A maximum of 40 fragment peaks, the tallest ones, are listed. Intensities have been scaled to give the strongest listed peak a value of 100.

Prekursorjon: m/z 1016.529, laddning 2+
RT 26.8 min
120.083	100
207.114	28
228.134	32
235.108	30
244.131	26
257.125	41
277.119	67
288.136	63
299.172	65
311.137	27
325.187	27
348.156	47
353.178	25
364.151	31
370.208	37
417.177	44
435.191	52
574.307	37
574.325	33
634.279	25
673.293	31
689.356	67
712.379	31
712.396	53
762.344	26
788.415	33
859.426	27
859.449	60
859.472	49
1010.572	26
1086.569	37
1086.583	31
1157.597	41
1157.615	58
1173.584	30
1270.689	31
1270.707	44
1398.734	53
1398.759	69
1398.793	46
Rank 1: ASFEAQGALANIAVDKANLE - strong, 90%
Molecular formula: C88H142N24O31; Monoisotopic mass: 2031.0273 Da; Backbone bonds with an ion: 9 of 19; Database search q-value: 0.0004; Protein match: HLA class II histocompatibility antigen, DR alpha chain (HLA-DRA, P01903); Stretches of unproven order: A1-E4, A5-Q6, G7-A8, N11-I12, K16-E20
Peak assignments: 120.083 F immonium, 207.114 internal SF-CO, 228.134 internal NI, 235.108 internal SF, 244.131 internal DK, 257.125 internal AQG, 277.119 internal FE, 288.136 b3-H2O, 299.172 internal LAN, 348.156 internal FEA, 364.151 internal SFE, 370.208 internal QGAL, 417.177 b4-H2O, 435.191 b4, 574.325 y5, 634.279 b6, 673.293 b7-H2O, 689.356 y6, 762.344 b8, 788.415 y7, 859.449 y8, 1086.583 y10, 1157.615 y11, 1173.584 b12, 1270.707 y12, 1398.759 y14

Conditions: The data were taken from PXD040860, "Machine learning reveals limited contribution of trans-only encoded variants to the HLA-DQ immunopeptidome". Sample species: Homo sapiens. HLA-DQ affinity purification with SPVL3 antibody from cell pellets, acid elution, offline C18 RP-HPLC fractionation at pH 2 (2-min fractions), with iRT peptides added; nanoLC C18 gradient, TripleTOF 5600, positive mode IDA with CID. Sample details: run type: fraction series; strain: IHW09090; material: HLA-homozygous B lymphoblastoid cells; medium: RPMI with 15% fetal bovine serum and sodium pyruvate; extract: HLA-DQ-bound peptides (SPVL3 antibody affinity eluate); fraction: RP-HPLC fraction 23. No protease was used to prepare these peptides. The instrument used was TripleTOF 5600.